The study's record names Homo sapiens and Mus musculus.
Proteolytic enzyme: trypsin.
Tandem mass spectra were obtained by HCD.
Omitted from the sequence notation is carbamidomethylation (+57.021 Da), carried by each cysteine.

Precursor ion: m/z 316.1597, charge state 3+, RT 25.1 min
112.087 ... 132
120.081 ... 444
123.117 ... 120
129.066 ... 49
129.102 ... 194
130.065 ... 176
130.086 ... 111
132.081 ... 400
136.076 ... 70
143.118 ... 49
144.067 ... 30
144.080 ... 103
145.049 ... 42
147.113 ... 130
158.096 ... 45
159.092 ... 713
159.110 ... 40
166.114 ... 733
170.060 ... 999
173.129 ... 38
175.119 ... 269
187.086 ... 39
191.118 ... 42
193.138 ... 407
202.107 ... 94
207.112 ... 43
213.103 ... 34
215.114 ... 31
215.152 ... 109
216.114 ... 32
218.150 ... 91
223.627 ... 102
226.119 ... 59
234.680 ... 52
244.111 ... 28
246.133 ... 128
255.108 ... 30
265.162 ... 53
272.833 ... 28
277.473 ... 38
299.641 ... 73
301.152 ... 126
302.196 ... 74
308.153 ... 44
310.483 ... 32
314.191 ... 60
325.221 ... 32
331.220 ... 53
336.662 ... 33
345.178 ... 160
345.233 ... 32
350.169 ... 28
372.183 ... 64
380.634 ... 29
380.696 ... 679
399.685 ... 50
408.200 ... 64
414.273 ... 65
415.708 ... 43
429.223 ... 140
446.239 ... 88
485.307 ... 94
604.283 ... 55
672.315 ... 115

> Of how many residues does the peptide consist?
It has 7 residues.

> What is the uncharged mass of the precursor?
945.457 Da, calculated as (m/z − 1.00728) × 3.

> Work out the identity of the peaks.
175.119 is y1, 331.220 is y2, 166.114 is y2^2, 223.627 is y3^2, 345.178 is y5^2, 380.696 is y6^2, 314.191 is y2-NH3, 429.223 is y3-NH3, 215.114 is y3-NH3^2, 308.153 is y4-NH3^2, 672.315 is y5-NH3, 336.662 is y5-NH3^2, 372.183 is y6-NH3^2, 310.483 is precursor-NH3^3, 112.087 is imm. R-NH3, 159.092 is imm. W

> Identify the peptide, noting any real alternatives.
WAGWDRR (prob. 98%)

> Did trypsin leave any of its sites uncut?
Cleavage did not occur after R6; the total is 1.

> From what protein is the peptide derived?
Lysyl endopeptidase (Q7M135, Lysobacter enzymogenes), residues 131 to 137 (shared; other genes: 1).

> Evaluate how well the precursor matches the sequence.
The mass error is +0.4 ppm, as the calculated m/z is 316.1596.